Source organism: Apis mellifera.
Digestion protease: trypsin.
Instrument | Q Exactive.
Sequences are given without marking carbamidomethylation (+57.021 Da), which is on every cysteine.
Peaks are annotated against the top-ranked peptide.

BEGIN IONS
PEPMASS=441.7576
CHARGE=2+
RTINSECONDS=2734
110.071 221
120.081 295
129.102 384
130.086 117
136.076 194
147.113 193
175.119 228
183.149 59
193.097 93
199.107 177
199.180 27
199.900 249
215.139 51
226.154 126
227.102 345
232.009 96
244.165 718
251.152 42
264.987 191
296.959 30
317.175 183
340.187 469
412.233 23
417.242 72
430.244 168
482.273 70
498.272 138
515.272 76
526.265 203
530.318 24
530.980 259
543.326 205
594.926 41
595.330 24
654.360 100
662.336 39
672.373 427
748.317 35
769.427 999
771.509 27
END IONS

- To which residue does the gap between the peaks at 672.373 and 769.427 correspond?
  That is a gap of 97.054, so it matches proline (P) (residue mass 97.053).

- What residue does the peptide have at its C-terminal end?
  Lysine, written K.

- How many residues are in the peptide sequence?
  The peptide has 7 residues.

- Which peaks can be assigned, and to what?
  147.113  y1
244.165  y2
430.244  y3
543.326  y4
672.373  y5
769.427  y6
340.187  b3
129.102  y1-H2O
130.086  y1-NH3
226.154  y2-H2O
412.233  y3-H2O
654.360  y5-H2O
183.149  a2
199.107  internal-PE-CO
227.102  internal-PE
526.265  internal-PELW

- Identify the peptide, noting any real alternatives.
  LPELWPK [99%]

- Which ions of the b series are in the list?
  b3.